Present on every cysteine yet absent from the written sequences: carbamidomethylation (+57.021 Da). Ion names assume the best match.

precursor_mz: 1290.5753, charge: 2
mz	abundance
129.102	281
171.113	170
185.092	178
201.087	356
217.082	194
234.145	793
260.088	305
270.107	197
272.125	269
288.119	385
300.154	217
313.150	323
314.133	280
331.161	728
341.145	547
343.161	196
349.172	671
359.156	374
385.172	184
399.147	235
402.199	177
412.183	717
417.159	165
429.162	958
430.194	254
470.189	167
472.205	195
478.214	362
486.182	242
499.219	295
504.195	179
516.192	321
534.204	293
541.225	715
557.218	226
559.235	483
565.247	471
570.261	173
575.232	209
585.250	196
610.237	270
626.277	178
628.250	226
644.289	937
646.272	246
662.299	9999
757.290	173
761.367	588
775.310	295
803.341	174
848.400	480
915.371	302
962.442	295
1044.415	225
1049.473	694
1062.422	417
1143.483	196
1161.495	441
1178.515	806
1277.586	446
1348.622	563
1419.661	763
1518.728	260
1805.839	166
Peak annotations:
234.145	y2
349.172	y3
478.214	y4
565.247	y5
662.299	y6
761.367	y7
848.400	y8
962.442	y9
1049.473	y10
1178.515	y11
1277.586	y12
1348.622	y13
1419.661	y14
1518.728	y15
1805.839	y18
260.088	b3
359.156	b4
430.194	b5
559.235	b6
646.272	b7
775.310	b8
1062.422	b11
1161.495	b12
129.102	y1-H2O
331.161	y3-H2O
644.289	y6-H2O
341.145	b4-H2O
412.183	b5-H2O
541.225	b6-H2O
915.371	b10-H2O
1044.415	b11-H2O
1143.483	b12-H2O
402.199	a5
171.113	internal-VA
185.092	internal-PS
201.087	internal-AE
217.082	internal-ES
270.107	internal-AES-H2O
272.125	internal-N(+0.98)GV
288.119	internal-AES
300.154	internal-VAE
314.133	internal-PSE
343.161	internal-N(+0.98)GVA
417.159	internal-AESE
429.162	internal-PSED
516.192	internal-PSEDS
Best candidate: SN(+0.98)GVAESESAEVAAVESNSVPSEDSK [highly likely, 95%]
Chemical formula: C103H166N28O49 | Theoretical neutral mass: 2579.1358 Da | Mass error: +0.1 ppm | Matched intensity: 88% | Order not shown by the fragments: S1-G3, S9-E11, S25-K26

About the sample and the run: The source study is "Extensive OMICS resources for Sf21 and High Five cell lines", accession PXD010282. Organisms in this study: Spodoptera frugiperda and Trichoplusia ni. The sample: strain: Sf21; material: cells; extract: tryptic peptides, high pH reversed-phase prefractionated; method: MaxQuant Andromeda peak list, HCD FTMS. For digestion, trypsin was used. Charge deconvolution was applied to those fragments whose charge was readable.